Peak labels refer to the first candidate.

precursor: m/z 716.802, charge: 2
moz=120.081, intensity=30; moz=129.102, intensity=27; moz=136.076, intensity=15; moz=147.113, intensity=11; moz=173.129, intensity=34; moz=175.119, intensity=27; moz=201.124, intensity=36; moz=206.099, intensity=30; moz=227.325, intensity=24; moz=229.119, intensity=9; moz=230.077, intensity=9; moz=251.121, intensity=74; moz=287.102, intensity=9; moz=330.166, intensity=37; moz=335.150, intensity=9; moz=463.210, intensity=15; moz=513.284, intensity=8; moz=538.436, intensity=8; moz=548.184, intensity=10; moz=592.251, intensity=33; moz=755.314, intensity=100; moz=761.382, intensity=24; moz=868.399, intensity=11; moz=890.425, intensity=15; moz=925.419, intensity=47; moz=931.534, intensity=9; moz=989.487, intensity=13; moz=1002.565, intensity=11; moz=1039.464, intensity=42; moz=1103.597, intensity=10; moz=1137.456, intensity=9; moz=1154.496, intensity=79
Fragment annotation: 755.314 [y5+], 1154.496 [y9+], 251.121 [a2+], 925.419 [y7+], 1039.464 [y8+], 592.251 [y4+], 120.081 [F immonium], 175.119 [y1+], 463.210 [y3+], 136.076 [Y immonium], 868.399 [y6+], 548.184 [b5-NH3+], 1137.456 [y9-NH3+], 335.150 [y2+], 230.077 [int. DN]
ID: MFDNGLYEQC(cam)R
How sure: very strong, 99%
Mods: carbamidomethylation on C10 | Formula: C60H89N17O20S2 | Calculated monoisotopic mass: 1431.5911 Da | Protein match: Delta(24)-sterol reductase (SSR2, A0A0C6G3Q8) | Position in protein: 514-524 | Taxon: Solanum lycopersicum | Precursor neutral mass: 1431.589 Da
Another precursor seems to contribute: SIEIVEGDGGAGSIK/2 at m/z 716.37, with 147.113 [y1+], 201.124 [b2+], 330.166 [b3+], 761.382 [y9+], 890.425 [y10+], 989.487 [y11+]

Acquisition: Species: Solanum lycopersicum. Sample details: strain: Micro-Tom; material: stamens from 10 mm floral buds. Digest: trypsin. Instrument = Q Exactive.